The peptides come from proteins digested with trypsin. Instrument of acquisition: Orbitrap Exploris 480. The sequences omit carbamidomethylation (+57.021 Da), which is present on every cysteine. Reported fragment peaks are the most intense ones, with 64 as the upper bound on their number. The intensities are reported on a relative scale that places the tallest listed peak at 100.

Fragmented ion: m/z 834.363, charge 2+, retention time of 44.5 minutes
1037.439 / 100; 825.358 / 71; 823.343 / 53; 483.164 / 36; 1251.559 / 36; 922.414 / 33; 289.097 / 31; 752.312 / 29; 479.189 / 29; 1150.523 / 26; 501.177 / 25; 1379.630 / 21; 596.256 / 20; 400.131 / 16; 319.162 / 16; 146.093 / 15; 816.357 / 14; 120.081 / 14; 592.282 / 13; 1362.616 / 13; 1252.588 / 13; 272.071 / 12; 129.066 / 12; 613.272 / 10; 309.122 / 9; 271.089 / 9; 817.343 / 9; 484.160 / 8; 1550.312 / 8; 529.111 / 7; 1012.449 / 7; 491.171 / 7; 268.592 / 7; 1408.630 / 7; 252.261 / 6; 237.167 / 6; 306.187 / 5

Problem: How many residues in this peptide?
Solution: 14 amino acid residues.

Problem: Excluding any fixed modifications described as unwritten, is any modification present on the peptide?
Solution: No modification to report.

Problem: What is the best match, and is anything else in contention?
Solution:
#1 QCQTIDVACICGDK, probability 99%

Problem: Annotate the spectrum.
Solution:
b2-H2O	271.089
b2-NH3	272.071
b2	289.097
y3	319.162
b3-NH3	400.131
y4	479.189
int CICG	491.171
b4-NH3	501.177
y5	592.282
b5-H2O	613.272
y6	752.312
y7	823.343
p-H2O(2+)	825.358
y8	922.414
y9	1037.439
y10	1150.523
y12-NH3	1362.616
y12	1379.630